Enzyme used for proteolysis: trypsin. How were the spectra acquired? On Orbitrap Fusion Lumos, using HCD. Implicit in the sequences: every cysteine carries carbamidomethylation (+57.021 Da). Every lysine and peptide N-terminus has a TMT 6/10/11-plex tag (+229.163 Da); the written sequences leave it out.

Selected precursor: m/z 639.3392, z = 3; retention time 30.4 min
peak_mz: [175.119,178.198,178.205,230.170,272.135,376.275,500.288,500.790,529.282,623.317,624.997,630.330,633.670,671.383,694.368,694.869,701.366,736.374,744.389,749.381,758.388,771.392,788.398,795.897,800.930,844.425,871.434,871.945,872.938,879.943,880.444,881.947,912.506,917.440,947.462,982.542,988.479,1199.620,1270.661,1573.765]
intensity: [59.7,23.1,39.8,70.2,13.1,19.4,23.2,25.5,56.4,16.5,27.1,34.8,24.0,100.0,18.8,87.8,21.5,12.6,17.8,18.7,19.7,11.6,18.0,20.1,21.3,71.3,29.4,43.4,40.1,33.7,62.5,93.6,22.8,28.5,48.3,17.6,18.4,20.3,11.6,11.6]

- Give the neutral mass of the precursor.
  1914.996 Da, where the mass equals 3 times (m/z − 1.00728).

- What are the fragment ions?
  175.12: y1
230.17: intact tag
272.14: y2-NH3
500.29: y9²⁺
500.79: y9²⁺+i
529.28: b3
623.32: b10²⁺
630.33: b4
633.67: precursor-NH3³⁺
671.38: y6
694.37: y13²⁺
701.37: b5
788.40: b6
917.44: b7
982.54: y9-NH3
988.48: b8

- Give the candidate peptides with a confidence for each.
  PSDTASEATRPATLNR - confident

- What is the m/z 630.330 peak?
  The peak at m/z 630.330 belongs to b4, i.e. the first 4 residues (PSDT), charge 1+.

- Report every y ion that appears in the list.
  y1, y6, y9 and y13.

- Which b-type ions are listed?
  b3, b4, b5, b6, b7, b8 and b10.